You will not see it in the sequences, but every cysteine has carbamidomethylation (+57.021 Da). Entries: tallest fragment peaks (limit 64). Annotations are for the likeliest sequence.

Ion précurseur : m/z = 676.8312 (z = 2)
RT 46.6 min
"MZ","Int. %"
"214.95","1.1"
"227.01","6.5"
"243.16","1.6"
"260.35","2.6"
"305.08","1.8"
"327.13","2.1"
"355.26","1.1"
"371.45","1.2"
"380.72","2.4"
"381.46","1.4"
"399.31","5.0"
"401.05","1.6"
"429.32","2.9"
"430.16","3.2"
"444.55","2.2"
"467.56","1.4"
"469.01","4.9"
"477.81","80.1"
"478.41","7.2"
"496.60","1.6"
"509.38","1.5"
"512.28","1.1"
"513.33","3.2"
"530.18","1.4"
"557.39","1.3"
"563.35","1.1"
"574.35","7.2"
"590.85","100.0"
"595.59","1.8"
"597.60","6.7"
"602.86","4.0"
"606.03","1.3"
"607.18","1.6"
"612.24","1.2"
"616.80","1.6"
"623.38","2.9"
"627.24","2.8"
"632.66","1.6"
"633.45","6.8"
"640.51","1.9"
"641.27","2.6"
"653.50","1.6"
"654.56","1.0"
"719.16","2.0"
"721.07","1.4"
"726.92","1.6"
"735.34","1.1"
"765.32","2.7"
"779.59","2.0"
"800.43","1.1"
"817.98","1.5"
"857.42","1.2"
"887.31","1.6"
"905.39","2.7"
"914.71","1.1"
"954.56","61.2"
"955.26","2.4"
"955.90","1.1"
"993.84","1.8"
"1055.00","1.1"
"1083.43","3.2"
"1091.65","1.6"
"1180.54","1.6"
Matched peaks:
m/z 430.16: y4+
m/z 574.35: y6+
m/z 429.32: y9++
m/z 954.56: y10+
m/z 477.81: y10++
m/z 1083.43: y11+
m/z 590.85: y12++
m/z 641.27: y13++
m/z 399.31: b4+
m/z 478.41: b5-H2O+
m/z 905.39: b10-H2O+
Putative peptide: ATPEPGPESGPASR
Assignment confidence: 0.90
Other contenders: nothing close
Chemical formula: C56H89N17O22
Calculated mass: 1351.6368 Da
Mass error: +8.2 ppm
Bond coverage: 7 of 13
Protein's organism: Bos taurus
Order not shown by the fragments: G6-E8, S9-G10, P11-R14

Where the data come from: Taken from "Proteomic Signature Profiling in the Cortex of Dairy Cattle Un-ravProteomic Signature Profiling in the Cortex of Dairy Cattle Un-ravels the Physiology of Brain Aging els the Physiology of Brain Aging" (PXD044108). Sample source (organism): Bos taurus. Enzyme: trypsin. Note that the data were acquired on LTQ Orbitrap with CID fragmentation. The fragment scans are low resolution (about ±0.5 m/z).